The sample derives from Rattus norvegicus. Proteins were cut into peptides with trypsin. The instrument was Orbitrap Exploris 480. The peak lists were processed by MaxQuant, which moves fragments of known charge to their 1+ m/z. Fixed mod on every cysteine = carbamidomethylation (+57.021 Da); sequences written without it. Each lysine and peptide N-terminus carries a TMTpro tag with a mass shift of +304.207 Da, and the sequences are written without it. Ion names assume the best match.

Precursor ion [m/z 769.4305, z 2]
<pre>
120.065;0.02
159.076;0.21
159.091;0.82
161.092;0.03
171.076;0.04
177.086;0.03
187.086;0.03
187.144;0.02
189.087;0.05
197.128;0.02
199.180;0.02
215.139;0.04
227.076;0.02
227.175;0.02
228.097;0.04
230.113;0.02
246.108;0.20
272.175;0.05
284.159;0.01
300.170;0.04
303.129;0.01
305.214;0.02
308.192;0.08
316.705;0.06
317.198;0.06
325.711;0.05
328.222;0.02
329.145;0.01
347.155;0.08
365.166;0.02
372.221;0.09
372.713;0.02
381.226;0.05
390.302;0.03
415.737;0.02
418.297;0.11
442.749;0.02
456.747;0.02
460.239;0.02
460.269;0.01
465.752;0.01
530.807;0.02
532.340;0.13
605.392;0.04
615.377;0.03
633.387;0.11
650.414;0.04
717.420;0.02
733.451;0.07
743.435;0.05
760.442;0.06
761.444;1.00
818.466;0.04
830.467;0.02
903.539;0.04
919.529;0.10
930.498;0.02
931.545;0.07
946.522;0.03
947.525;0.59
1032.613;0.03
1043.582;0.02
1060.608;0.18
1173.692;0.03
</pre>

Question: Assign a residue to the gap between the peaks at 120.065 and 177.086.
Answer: A residue mass of 57.021, that of glycine (G), matches the observed gap of 57.021.

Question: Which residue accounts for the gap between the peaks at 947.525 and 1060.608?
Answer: The gap comes to 113.083. The residue that fits is leucine or isoleucine (L/I), residue mass 113.084.

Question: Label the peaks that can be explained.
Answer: 120.065 -> y1 | 177.086 -> y2 | 365.166 -> y4 | 418.297 -> b1 | 532.340 -> b2 | 633.387 -> b3 | 761.444 -> b4 | 947.525 -> b5 | 1060.608 -> b6 | 1173.692 -> b7 | 159.076 -> y2-H2O | 246.108 -> y3-H2O | 347.155 -> y4-H2O | 460.239 -> y5-H2O | 615.377 -> b3-H2O | 743.435 -> b4-H2O | 930.498 -> b5-NH3 | 1043.582 -> b6-NH3 | 390.302 -> a1 | 605.392 -> a3 | 733.451 -> a4 | 919.529 -> a5 | 1032.613 -> a6 | 161.092 -> internal-TS-CO | 171.076 -> internal-TS-H2O | 187.144 -> internal-LT-CO | 189.087 -> internal-TS | 197.128 -> internal-LT-H2O | 199.180 -> internal-LL-CO | 215.139 -> internal-LT | 227.175 -> internal-LL | 230.113 -> internal-TQ | 272.175 -> internal-WL-CO | 300.170 -> internal-WL | 328.222 -> internal-LLT | 159.091 -> immonium W | 305.214 -> cleaved tag

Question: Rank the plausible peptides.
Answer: INTQWLLTSGT 99%

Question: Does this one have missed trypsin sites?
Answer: Missed cleavages: none.